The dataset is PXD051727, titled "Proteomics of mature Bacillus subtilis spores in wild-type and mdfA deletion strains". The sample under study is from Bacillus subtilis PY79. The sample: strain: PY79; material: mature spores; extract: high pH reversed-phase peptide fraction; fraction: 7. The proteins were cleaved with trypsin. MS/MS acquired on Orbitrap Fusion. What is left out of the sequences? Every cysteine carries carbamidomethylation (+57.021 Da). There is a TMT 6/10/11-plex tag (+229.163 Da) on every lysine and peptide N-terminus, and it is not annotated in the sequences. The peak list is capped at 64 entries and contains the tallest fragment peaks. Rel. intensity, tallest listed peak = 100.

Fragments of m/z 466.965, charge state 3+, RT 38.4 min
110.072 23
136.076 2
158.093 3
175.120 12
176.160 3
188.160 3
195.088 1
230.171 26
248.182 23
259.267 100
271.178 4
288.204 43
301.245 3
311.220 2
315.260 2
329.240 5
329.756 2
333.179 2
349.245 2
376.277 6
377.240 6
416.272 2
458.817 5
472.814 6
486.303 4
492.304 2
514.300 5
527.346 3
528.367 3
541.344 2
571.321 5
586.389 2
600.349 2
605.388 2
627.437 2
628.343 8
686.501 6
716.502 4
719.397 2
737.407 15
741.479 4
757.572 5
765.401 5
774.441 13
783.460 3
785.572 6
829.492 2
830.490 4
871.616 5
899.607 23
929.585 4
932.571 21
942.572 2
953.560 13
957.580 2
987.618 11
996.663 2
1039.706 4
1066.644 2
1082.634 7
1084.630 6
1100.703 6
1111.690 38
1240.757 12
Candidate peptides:
1. VKVNPDLR (confidence 99%)
Formula: C57[13C]8H113N15[15N]2O16
Monoisotopic mass: 1397.8760 Da
Bond coverage: 7 of 7
From protein: NADH dehydrogenase-like protein YumB (yumB, O05267)
Organism: Bacillus subtilis
Neutral mass: 1397.873 Da
Residues the ladder does not order: none
Ions assigned:
ion	m/z
y1-NH3	158.09
y1	175.12
cleaved tag	230.17
y2-NH3	271.18
y2	288.20
a1	301.25
b1	329.24
b2	686.50
a3	757.57
b3	785.57
a4	871.62
b4	899.61
b5	996.66
b6	1111.69